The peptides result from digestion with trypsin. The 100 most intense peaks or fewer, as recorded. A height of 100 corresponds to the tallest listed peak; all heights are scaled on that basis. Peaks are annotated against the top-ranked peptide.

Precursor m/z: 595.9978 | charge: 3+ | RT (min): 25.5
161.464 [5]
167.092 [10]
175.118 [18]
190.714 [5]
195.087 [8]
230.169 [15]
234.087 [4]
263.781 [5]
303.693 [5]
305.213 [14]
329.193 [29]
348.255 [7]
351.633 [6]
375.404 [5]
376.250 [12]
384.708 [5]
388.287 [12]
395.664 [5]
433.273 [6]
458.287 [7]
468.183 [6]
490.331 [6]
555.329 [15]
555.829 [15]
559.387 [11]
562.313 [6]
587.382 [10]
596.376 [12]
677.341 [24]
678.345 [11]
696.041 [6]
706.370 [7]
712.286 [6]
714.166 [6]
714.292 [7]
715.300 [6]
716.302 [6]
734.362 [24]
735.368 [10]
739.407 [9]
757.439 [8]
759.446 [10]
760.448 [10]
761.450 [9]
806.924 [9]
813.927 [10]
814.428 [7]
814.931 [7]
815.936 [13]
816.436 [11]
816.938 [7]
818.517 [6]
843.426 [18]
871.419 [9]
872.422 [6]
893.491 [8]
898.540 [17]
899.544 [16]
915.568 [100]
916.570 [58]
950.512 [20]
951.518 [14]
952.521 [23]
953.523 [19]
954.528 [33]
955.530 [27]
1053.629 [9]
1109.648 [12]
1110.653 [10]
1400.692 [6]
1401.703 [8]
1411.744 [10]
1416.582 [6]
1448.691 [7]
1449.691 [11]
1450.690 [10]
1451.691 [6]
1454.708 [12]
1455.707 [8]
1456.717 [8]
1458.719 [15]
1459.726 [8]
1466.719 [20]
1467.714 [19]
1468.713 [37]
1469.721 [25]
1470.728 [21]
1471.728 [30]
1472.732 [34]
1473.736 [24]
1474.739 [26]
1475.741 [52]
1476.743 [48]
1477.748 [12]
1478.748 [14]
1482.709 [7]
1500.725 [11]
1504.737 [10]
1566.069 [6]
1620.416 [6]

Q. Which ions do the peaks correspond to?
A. y(1) +R at 175.118, y(3) +PG at 329.193, y(5) +GK(tmtpro) at 818.517, y(6) +P at 915.568, y(6) 2+ at 458.287, y(8) +GH at 1109.648, y(8) 2+ at 555.329, b(1) +(tmtpro)-A at 376.250, b(2) +G at 433.273, b(3) +E at 562.313, b(4) +D at 677.341, b(5) +G at 734.362, b(6) +H at 871.419, y(6)-NH3 at 898.540, a(1) at 348.255, a(5) at 706.370, a(6) at 843.426, precursor 2+ at 893.491, int PGK(tmtpro) at 587.382, whole tag at 305.213, y(8) 2+ M+1 at 555.829, b(4) M+1 at 678.345, b(5) M+1 at 735.368, b(6) M+1 at 872.422, y(6)-NH3 M+1 at 899.544, y(6) M+1 at 916.570, y(8) M+1 at 1110.653

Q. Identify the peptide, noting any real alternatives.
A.
1. (tmtpro)-AGEDGHPGK(tmtpro)PGR: 99%

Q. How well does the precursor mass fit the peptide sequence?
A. The expected m/z is 595.9999, making the error -3.5 ppm.

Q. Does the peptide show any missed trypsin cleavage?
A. There are none.

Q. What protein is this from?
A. Collagen alpha-2(I) chain (COL1A2, P08123), residues 141 to 152.

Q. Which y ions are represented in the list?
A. y1, y3, y5, y6 and y8.